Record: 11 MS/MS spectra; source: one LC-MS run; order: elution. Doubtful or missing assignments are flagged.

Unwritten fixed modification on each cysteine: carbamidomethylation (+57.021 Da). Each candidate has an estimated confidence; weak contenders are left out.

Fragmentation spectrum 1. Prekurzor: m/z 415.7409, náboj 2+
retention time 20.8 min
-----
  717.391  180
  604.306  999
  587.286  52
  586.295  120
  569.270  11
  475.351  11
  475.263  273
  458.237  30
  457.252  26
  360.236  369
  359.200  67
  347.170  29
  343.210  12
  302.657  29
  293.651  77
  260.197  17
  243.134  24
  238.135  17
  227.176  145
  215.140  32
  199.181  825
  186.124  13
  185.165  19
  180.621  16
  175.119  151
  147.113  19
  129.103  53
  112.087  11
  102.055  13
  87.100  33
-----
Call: LIEDGKR - 85%
Mods: none
Formula: C35H63N11O12
Error: +1.8 ppm
Species: Bombyx mori
Measured neutral mass: 829.467 Da
Assignments: 102.055: imm. E; 112.087: imm. R-NH3; 175.119: y_1; 186.124: internal-GK; 199.181: a_2; 215.140: internal-IE-CO; 227.176: b_2; 238.135: y_4(2+); 243.134: internal-IE; 293.651: y_5-H2O(2+); 302.657: y_5(2+); 343.210: y_3-NH3; 359.200: y_6(2+); 360.236: y_3; 457.252: y_4-H2O; 458.237: y_4-NH3; 475.263: y_4; 586.295: y_5-H2O; 604.306: y_5; 717.391: y_6

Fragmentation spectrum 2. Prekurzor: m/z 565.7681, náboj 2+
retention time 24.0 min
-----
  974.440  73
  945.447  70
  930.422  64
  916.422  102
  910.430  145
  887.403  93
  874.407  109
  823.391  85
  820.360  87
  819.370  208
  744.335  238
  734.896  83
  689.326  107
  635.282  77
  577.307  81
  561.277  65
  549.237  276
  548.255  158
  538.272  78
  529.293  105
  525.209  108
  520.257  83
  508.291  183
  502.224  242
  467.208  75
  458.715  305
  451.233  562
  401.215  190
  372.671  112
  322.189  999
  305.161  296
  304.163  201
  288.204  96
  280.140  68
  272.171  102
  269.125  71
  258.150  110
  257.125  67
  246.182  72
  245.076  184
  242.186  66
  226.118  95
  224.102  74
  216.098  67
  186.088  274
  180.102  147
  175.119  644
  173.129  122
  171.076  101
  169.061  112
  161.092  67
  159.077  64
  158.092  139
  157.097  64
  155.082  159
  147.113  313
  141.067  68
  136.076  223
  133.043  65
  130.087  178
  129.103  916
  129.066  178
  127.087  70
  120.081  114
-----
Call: GQAGQCPADVK - 90%
Mods: only the fixed ones
Formula: C45H75N15O17S
Error: +2.7 ppm
Species: Bombyx mori
Measured neutral mass: 1129.522 Da
Assignments: 129.103: y_1-H2O; 130.087: y_1-NH3; 133.043: imm. C(cam); 147.113: y_1; 158.092: a_2; 169.061: b_2-NH3; 186.088: b_2; 246.182: y_2; 257.125: b_3; 529.293: y_5; 689.326: y_6; 874.407: y_8; 945.447: y_9

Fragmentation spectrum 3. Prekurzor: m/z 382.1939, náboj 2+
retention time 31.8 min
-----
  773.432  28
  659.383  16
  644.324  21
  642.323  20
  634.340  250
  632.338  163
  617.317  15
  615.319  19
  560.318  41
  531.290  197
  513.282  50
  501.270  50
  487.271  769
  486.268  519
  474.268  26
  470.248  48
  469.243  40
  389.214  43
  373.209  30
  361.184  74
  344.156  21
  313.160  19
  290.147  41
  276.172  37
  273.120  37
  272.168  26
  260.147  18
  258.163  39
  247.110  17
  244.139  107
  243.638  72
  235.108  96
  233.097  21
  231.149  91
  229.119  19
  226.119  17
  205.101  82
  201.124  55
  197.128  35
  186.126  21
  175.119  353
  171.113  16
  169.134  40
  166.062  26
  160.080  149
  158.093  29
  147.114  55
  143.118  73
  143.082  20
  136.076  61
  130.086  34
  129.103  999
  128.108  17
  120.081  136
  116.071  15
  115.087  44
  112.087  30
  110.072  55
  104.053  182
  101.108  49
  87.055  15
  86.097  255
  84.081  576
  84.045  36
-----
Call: MTGIADR - 98%
Mods: none
Formula: C30H54N10O11S
Error: +5.0 ppm
Species: Bombyx mori
Measured neutral mass: 762.373 Da
Assignments: 86.097: imm. L/I; 104.053: imm. M; 112.087: imm. R-NH3; 158.093: y_1-NH3; 175.119: y_1; 205.101: a_2; 233.097: b_2; 273.120: y_2-NH3; 290.147: y_2; 344.156: y_3-NH3; 361.184: y_3; 474.268: y_4; 513.282: y_5-H2O; 531.290: y_5; 632.338: y_6

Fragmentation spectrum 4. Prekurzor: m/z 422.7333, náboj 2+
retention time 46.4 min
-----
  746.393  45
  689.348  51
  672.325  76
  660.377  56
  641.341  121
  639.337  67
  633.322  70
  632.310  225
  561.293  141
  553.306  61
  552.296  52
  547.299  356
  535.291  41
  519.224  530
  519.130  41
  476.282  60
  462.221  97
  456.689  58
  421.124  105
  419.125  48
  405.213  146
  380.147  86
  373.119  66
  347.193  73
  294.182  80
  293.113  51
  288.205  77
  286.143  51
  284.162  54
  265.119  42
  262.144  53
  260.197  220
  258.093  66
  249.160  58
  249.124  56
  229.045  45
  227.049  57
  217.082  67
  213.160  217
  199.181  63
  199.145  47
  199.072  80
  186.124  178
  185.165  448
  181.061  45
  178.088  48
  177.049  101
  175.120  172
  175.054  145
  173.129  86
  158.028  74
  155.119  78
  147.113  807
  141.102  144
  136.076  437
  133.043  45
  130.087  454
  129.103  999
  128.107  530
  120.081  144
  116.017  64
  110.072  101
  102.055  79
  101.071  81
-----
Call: VIIPCDK - 60%
Measured neutral mass: 843.452 Da
Assignments: 129.103: y_1-H2O; 130.087: y_1-NH3; 133.043: imm. C(cam); 147.113: y_1; 185.165: a_2; 213.160: b_2; 262.144: y_2; 373.119: internal-PCD; 519.224: y_4; 632.310: y_5

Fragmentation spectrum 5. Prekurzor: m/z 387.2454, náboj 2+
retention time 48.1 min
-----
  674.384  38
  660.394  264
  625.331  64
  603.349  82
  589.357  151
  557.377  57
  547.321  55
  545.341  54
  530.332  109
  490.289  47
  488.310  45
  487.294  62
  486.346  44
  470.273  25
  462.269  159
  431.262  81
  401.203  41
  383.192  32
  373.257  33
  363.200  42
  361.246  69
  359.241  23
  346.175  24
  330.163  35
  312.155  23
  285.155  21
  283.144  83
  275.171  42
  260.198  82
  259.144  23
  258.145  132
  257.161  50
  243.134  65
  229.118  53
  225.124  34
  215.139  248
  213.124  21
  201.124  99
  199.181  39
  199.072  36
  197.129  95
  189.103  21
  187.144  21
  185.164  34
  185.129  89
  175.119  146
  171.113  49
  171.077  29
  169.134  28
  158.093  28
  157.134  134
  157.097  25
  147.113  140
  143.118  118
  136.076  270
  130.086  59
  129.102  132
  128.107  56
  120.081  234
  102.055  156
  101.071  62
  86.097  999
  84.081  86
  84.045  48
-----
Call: IAVETLK - 90%
Mods: none
Formula: C35H64N8O11
Error: +8.8 ppm
Species: Bombyx mori
Measured neutral mass: 772.476 Da
Assignments: 84.045: imm. E-H2O; 84.081: imm. K-NH3; 86.097: imm. L/I; 102.055: imm. E; 129.102: y_1-H2O; 130.086: y_1-NH3; 147.113: y_1; 157.134: a_2; 185.129: b_2; 260.198: y_2; 361.246: y_3; 401.203: internal-AVET; 490.289: y_4; 589.357: y_5; 660.394: y_6

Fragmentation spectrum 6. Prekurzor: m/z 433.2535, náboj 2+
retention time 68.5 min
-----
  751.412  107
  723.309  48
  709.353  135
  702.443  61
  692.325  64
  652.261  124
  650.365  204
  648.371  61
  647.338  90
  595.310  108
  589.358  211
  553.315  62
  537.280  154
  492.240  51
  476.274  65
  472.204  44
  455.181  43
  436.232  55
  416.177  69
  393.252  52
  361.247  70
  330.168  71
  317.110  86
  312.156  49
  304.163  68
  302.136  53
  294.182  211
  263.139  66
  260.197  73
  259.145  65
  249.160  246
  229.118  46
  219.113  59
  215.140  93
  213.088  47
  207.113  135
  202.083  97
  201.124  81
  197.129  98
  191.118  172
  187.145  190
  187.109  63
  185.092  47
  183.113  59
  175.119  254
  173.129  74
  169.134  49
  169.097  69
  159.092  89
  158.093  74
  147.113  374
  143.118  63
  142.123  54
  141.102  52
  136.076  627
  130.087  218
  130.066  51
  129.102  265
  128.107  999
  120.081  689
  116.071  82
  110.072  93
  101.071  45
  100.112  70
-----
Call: YIIDTLK - 90% / LTLTFNR picked at isotope +1 - 5%
More than one sequence is compatible with the scan.
Mods: none
Formula: C41H68N8O12
Error: -3.7 ppm
Species: Bombyx mori
Measured neutral mass: 864.492 Da
Assignments under the best match: 129.102: y_1-H2O; 130.087: y_1-NH3; 136.076: imm. Y; 147.113: y_1; 249.160: a_2; 259.145: b_2-H2O; 260.197: y_2; 312.156: internal-IDT-H2O; 330.168: internal-IDT; 361.247: y_3; 476.274: y_4; 589.358: y_5; 702.443: y_6

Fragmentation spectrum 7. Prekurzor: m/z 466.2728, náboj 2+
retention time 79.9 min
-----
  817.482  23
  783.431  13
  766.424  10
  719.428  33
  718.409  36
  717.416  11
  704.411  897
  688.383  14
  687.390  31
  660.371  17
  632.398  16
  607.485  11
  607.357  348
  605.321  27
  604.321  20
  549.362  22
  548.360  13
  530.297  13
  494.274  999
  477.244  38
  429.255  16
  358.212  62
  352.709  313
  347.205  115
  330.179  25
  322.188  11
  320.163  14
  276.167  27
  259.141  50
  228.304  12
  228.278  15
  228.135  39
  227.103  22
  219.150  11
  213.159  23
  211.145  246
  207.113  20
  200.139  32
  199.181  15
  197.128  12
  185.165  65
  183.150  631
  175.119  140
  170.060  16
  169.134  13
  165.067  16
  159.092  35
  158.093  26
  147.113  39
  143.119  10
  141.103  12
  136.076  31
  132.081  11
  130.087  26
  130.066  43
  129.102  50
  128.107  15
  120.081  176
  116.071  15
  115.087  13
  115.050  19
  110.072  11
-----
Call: GGIPIFATR - 99%
Mods: none
Formula: C43H70N12O11
Error: +2.5 ppm
Species: Bombyx mori
Measured neutral mass: 930.531 Da
Assignments: 115.050: b_2; 120.081: imm. F; 158.093: y_1-NH3; 175.119: y_1; 183.150: internal-IP-CO; 200.139: a_3; 211.145: internal-IP; 228.135: b_3; 259.141: y_2-NH3; 276.167: y_2; 320.163: internal-FAT; 330.179: y_3-NH3; 347.205: y_3; 352.709: y_6(2+); 358.212: internal-PIF; 477.244: y_4-NH3; 494.274: y_4; 530.297: internal-PIFAT; 607.357: y_5; 687.390: y_6-NH3; 704.411: y_6

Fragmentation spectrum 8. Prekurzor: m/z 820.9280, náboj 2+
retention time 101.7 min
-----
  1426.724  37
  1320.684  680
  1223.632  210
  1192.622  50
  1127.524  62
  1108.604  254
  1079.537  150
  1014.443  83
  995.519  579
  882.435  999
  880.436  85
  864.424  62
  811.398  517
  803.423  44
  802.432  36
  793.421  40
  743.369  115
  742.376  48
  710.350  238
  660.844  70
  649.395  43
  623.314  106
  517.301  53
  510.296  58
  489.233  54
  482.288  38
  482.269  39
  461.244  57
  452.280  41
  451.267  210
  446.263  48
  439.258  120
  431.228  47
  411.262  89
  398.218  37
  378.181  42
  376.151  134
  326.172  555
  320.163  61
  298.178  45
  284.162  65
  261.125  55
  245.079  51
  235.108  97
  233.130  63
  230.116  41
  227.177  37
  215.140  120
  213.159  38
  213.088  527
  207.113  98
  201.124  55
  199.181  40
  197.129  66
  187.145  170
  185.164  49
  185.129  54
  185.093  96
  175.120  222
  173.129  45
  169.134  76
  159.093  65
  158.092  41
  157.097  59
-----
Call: GVYPDLLATSGDYLR picked at isotope +1 - 90%
Mods: none
Formula: C74H114N18O24
Measured neutral mass: 1639.841 Da (M+1 peak)
Assignments: 157.097: b_2; 158.092: y_1-NH3; 175.120: y_1; 185.093: internal-PD-CO; 185.129: internal-LA; 199.181: internal-LL-CO; 213.088: internal-PD; 227.177: internal-LL; 233.130: internal-YP-CO; 261.125: internal-YP; 320.163: b_3; 326.172: internal-PDL; 376.151: internal-YPD; 439.258: internal-PDLL; 451.267: y_3; 489.233: internal-YPDL; 510.296: internal-PDLLA; 623.314: y_5; 660.844: y_12(2+); 710.350: y_6; 742.376: y_13(2+); 811.398: y_7; 864.424: y_8-H2O; 882.435: y_8; 995.519: y_9; 1108.604: y_10; 1223.632: y_11; 1320.684: y_12

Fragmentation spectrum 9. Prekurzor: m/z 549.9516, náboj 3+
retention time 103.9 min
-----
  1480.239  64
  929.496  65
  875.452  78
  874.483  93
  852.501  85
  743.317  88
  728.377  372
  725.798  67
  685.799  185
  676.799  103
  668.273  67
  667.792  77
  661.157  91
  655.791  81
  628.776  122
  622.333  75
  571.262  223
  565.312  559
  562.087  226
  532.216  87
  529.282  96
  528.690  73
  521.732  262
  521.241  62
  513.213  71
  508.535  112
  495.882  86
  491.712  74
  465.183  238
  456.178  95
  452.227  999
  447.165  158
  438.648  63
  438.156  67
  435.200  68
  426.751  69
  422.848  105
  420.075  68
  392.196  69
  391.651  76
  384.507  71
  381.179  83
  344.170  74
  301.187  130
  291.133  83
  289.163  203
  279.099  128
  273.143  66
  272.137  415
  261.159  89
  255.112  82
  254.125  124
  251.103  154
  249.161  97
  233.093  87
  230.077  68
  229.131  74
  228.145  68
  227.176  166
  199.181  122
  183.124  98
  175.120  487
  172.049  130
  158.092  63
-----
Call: no reliable match
Measured neutral mass: 1646.833 Da

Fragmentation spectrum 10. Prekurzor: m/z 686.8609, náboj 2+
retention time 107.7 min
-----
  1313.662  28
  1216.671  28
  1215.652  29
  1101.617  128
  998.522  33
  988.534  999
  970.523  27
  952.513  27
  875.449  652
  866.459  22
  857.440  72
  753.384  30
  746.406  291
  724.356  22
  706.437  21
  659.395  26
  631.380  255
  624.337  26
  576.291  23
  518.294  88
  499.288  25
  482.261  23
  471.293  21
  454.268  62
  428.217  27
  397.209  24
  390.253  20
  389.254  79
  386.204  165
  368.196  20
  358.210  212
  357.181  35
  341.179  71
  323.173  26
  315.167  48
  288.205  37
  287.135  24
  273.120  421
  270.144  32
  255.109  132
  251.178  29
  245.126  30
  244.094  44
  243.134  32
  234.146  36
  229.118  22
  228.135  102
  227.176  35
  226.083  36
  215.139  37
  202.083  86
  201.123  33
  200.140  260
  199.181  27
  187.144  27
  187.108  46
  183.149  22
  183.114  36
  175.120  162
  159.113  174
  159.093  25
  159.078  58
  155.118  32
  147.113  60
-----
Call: no peptide assigned
Measured neutral mass: 1371.707 Da

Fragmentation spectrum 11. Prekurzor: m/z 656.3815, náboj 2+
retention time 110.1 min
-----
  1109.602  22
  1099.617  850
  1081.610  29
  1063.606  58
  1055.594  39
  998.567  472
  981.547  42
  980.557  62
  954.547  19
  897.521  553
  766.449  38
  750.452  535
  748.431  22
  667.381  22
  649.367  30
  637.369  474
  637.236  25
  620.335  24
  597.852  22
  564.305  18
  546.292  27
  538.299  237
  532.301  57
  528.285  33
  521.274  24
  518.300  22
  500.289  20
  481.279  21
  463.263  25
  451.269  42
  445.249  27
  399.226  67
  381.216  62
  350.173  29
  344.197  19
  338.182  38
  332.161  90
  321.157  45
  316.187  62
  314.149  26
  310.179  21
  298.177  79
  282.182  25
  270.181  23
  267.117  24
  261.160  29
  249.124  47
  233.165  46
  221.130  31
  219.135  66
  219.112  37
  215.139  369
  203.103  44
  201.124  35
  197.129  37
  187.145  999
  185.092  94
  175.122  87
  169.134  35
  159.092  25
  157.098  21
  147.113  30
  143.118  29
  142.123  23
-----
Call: unknown
Measured neutral mass: 1310.748 Da

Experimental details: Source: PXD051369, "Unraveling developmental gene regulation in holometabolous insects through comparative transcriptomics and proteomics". The sample derives from Bombyx mori. Recorded for this sample: material: whole animal; time: pupa, day 3 post-pupation; stage: pupa. The digesting enzyme was trypsin. The peptide ions were fragmented by HCD; the mass spectrometer was Orbitrap Exploris 480.